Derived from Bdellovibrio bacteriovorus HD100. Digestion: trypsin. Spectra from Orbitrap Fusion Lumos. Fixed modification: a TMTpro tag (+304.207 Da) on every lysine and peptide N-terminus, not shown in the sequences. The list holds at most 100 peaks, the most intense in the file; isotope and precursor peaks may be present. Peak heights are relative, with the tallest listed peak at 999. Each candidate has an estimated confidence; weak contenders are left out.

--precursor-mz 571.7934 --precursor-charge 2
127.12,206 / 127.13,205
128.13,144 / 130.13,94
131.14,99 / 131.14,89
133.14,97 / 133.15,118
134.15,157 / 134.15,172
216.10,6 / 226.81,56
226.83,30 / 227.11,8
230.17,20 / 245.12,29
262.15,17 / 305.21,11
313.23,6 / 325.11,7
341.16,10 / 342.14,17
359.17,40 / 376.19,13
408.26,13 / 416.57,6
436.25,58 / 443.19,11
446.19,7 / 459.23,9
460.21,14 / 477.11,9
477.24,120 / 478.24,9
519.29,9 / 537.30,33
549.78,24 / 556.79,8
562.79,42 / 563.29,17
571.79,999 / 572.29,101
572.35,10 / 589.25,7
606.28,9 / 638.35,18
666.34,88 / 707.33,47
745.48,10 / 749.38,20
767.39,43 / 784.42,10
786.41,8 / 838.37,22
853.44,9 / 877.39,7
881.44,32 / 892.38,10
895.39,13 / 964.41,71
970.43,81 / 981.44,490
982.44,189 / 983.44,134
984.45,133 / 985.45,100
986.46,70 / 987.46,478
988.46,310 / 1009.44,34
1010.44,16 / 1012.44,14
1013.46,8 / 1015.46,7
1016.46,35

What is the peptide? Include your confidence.
MTETNSR
Assignment confidence: secure, 98%

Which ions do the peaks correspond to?
127.12: tag reporter
127.13: tag reporter
128.13: tag reporter
130.13: tag reporter
131.14: tag reporter
131.14: tag reporter
133.14: tag reporter
133.15: tag reporter
134.15: tag reporter
134.15: tag reporter
245.12: y_2-NH3+
262.15: y_2+
305.21: cleaved tag
359.17: y_3-NH3+
376.19: y_3+
408.26: a_1+
436.25: b_1+
446.19: int. TETN
459.23: y_4-H2O+
460.21: y_4-NH3+
477.24: y_4+
478.24: y_4+ isotope
519.29: b_2-H2O+
537.30: b_2+
562.79: parent-H2O++
563.29: parent-H2O++ isotope
571.79: parent++
572.29: parent++ isotope
589.25: y_5-NH3+
606.28: y_5+
638.35: a_3+
666.34: b_3+
707.33: y_6+
749.38: b_4-H2O+
767.39: b_4+
853.44: a_5+
881.44: b_5+